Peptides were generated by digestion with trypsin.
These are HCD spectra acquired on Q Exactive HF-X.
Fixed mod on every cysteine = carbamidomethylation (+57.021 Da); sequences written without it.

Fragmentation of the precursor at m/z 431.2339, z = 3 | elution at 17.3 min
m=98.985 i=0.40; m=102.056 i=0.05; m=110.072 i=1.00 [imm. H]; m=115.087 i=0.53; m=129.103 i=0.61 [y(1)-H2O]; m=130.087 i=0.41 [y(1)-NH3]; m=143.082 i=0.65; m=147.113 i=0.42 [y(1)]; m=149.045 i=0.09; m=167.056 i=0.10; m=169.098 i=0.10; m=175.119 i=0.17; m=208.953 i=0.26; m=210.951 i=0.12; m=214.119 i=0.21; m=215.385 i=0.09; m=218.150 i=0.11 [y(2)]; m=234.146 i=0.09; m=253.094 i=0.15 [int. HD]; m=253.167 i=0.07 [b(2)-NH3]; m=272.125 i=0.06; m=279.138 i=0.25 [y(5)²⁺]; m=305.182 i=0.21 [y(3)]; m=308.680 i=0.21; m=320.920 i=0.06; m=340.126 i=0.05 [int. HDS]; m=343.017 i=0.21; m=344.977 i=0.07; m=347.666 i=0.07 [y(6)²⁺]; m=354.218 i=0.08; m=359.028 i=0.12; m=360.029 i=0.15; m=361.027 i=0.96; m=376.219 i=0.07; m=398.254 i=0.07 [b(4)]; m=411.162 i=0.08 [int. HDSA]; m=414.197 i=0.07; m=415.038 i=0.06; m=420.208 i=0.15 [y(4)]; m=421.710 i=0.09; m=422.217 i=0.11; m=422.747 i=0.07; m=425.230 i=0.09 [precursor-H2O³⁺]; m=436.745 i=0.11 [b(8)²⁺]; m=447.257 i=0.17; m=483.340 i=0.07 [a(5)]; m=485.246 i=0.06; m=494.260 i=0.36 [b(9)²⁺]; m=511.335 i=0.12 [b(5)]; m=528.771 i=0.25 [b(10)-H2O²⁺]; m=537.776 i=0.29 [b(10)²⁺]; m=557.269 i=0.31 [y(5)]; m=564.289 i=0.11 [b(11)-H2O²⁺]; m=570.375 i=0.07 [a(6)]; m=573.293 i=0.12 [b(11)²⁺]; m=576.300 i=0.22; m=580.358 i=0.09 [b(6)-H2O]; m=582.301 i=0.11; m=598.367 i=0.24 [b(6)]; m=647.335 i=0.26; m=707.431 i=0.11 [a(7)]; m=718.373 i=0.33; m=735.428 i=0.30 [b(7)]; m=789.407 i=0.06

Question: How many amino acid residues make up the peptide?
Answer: It contains 12 residues.

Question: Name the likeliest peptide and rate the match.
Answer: LRAGISHHDSAK
P(correct): 99%

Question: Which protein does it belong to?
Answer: Mercuric reductase A (Esi_0098_0083, D7G9I3), residues 7 to 18.

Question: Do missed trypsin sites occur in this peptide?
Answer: Missed cleavages: 1; C-terminal to R2.

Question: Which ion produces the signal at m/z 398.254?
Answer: At m/z 398.254: b(4), corresponding to the first 4 residues (LRAG), charge 1+.

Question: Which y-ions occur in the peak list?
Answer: y1, y2, y3, y4, y5 and y6.